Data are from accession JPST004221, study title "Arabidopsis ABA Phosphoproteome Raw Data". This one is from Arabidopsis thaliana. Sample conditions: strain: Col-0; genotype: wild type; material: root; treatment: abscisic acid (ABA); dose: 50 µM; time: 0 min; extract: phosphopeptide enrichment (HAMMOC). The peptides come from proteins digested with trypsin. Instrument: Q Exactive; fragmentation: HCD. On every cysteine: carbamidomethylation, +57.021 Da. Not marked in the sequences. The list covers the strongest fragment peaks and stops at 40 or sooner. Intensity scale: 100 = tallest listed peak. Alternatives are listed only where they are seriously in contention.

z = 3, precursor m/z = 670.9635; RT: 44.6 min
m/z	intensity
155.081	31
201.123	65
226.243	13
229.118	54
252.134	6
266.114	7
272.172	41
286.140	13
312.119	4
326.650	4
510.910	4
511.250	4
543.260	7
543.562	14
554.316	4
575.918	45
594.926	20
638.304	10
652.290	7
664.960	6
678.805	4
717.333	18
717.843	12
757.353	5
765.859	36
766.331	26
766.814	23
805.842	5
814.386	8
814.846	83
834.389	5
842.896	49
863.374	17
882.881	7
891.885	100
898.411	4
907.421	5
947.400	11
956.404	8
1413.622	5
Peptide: VEGPPPSYMQASDGRS[+79.9663]PR
Estimated confidence: 90%
Also possible: none
Mods: phosphorylation on S16
Molecular formula: C81H128N25O31PS
Theoretical neutral mass: 2009.8666 Da
Mass error: +1.0 ppm
Share of listed intensity explained: 83%
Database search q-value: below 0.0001
Residues whose order the peaks leave open: P5-D13, G14-S16, P17-R18
Fragment assignments: 891.885 (y16^2+), 814.846 (y14^2+), 201.123 (a2), 229.118 (b2), 842.896 (y16-H3PO4^2+), 575.918 (y15^3+), 272.172 (y2), 765.859 (y14-H3PO4^2+), 155.081 (internal GP), 594.926 (y16^3+), 717.333 (y13-H3PO4^2+), 863.374 (y15^2+), 286.140 (b3), 947.400 (y17-H2O^2+), 638.304 (parent-H3PO4^3+), 814.386 (y15-H3PO4^2+), 956.404 (y17^2+), 652.290 (y5), 882.881 (y16-H2O^2+), 664.960 (parent-H2O^3+), 252.134 (internal GPP), 805.842 (y14-H2O^2+), 907.421 (y17-H3PO4^2+), 554.316 (y5-H3PO4), 326.650 (y5^2+)